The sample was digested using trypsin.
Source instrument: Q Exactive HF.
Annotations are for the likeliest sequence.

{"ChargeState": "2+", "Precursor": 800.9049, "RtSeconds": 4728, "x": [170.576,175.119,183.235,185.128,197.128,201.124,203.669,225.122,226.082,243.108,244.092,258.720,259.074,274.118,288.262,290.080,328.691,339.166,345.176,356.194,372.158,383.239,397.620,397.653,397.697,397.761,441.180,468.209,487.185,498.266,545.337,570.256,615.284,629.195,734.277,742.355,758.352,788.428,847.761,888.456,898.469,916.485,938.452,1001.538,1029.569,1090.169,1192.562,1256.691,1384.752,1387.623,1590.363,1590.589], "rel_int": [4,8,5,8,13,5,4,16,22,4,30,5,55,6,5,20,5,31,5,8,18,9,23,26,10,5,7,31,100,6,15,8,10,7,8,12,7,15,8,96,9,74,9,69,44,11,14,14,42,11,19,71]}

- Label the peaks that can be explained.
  [(383.239, "y3 +HVK"), (498.266, "y4 +D"), (888.456, "y8"), (1001.538, "y9 +I"), (259.074, "b2 +(pyro)-QM(ox)"), (372.158, "b3 +L"), (487.185, "b4 +D")]

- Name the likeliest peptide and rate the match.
  (pyro)-QM(ox)LDIIGSVFDHVK - confident, 99%

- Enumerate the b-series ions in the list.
  b2, b3 and b4.

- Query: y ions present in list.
  y3, y4, y8 and y9.